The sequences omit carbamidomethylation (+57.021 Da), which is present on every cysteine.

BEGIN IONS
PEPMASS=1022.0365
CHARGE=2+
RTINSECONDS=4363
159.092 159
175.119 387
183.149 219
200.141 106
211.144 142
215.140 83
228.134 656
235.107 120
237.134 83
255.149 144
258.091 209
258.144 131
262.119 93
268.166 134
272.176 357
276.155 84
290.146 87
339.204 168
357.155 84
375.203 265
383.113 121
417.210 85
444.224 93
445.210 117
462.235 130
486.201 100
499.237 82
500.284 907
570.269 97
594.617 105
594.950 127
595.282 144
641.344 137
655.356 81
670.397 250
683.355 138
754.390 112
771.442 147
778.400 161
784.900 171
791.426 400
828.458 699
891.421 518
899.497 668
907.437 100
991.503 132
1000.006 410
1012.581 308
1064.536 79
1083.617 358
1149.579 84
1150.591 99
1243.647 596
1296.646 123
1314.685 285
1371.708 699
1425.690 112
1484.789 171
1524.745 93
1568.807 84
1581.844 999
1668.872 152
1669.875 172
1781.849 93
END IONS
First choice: LNFSPLGACALAGTGLPIDR
Reliability: very high
Modified residues: only the fixed ones
Monoisotopic mass: 2042.0619 Da
Explained intensity: 65%
Matched peaks: 175.119 (y1), 183.149 (int PL-CO), 200.141 (a2), 211.144 (int PL), 228.134 (b2), 235.107 (int FS), 262.119 (int NF), 268.166 (int PLG), 290.146 (y2), 339.204 (int PLGA), 375.203 (b3), 444.224 (b4-H2O), 445.210 (b4-NH3), 462.235 (b4), 499.237 (int PLGAC), 500.284 (y4), 570.269 (int PLGACA), 771.442 (y7), 791.426 (y16 2+), 828.458 (y8), 899.497 (y9), 1012.581 (y10), 1083.617 (y11), 1243.647 (y12), 1314.685 (y13), 1371.708 (y14), 1484.789 (y15), 1581.844 (y16), 1668.872 (y17), 1669.875 (y17 iso1)

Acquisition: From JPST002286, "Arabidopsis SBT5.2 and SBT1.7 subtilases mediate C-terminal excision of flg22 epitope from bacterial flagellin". Experimental condition: organism: Arabidopsis thaliana; strain: Columbia; material: leaf apoplastic fluid; genotype: wild type; extract: Lys-C/trypsin digest. The sample was digested using trypsin. The instrument in this experiment was Q Exactive; ions were fragmented by HCD.